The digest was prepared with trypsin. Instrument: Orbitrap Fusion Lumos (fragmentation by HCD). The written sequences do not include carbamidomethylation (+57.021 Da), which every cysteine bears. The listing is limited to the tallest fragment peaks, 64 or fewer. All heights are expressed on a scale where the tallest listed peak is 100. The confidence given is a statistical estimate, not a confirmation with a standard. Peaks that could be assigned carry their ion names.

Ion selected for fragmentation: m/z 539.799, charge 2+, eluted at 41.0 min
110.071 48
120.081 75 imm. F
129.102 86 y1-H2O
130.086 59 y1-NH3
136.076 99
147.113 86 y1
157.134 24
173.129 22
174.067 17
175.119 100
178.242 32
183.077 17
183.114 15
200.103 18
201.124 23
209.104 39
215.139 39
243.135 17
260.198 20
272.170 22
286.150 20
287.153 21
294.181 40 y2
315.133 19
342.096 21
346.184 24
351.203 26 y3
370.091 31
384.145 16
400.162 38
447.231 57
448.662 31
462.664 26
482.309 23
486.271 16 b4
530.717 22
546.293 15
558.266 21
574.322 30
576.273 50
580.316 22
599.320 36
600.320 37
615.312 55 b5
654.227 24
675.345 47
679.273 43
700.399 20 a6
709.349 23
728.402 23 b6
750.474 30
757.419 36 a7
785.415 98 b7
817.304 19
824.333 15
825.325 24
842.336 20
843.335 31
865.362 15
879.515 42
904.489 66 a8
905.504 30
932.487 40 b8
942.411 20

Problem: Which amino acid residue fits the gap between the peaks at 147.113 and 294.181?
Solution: That is a gap of 147.068, so it matches phenylalanine (F) (residue mass 147.068).

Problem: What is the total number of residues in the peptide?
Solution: Residues: 9.

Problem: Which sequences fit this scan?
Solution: SRLEELGFK - 99%